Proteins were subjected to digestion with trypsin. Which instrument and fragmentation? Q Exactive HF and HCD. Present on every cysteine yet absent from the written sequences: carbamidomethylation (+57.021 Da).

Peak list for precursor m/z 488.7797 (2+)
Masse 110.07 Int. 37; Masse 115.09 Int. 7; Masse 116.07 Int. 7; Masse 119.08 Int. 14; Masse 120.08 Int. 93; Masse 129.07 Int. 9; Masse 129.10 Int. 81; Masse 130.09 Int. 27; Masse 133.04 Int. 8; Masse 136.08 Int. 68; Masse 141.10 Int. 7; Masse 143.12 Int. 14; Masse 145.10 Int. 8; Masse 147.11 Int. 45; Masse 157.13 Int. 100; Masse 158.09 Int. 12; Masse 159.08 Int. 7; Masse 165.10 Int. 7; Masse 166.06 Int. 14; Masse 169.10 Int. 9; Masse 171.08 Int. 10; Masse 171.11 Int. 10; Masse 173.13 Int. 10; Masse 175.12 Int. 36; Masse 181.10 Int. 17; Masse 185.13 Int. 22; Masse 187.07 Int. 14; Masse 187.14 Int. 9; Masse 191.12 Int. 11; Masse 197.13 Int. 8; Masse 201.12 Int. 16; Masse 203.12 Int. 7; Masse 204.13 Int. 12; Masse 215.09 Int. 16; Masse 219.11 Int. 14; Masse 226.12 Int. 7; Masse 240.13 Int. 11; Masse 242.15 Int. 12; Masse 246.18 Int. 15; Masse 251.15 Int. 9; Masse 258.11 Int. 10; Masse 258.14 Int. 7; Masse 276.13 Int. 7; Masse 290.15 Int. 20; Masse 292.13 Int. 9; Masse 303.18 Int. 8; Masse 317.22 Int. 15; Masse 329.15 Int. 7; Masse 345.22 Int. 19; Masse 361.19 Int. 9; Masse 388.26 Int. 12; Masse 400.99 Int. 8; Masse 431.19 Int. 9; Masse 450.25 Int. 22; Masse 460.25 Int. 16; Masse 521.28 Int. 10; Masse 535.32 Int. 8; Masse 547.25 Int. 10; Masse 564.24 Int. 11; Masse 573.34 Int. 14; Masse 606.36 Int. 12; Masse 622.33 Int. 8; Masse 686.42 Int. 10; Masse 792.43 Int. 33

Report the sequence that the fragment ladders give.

The uncharged mass of the precursor at m/z 488.7797 (2+) is 975.545 Da.

The y series is read from the C-terminus and starts from water plus a proton (19.018):
y1 147.11: +128.09 = K
y2 246.18: +99.07 = V
y3 317.22: +71.04 = A
y4 388.26: +71.04 = A
y5 535.32: +147.06 = F
y6 606.36: +71.04 = A
y? 792.43: +186.07 = a gap (could be W, or A + D, or E + G, in either order)
Final y -> MH+: 184.12 = a gap (could be A + L/I, in either order)

b ions in order from the N-terminus, measured from a proton (1.007):
b2 185.13: +184.12 = a gap (could be A + L/I, in either order)
b3 242.15: +57.02 = G

From b 242.15, y 606.36 and the neutral mass: 129.05 = E

That gives <184.12>GEAFAAVK; these steps do not settle the rest.

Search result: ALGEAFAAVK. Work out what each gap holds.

184.12 Da is AL, whose residues add up to 184.121.
The whole peptide comes to 975.539 Da, against 975.545 measured.

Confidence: 0.99
Matched peaks:
* 157.13 = a(2)
* 120.08 = imm. F
* 129.10 = y(1)-H2O
* 147.11 = y(1)
* 792.43 = y(8)
* 130.09 = y(1)-NH3
* 185.13 = b(2)
* 290.15 = int AFA
* 246.18 = y(2)
* 317.22 = y(3)
* 388.26 = y(4)
* 606.36 = y(6)
* 242.15 = b(3)
* 258.11 = int GEA
* 361.19 = int AFAA
* 535.32 = y(5)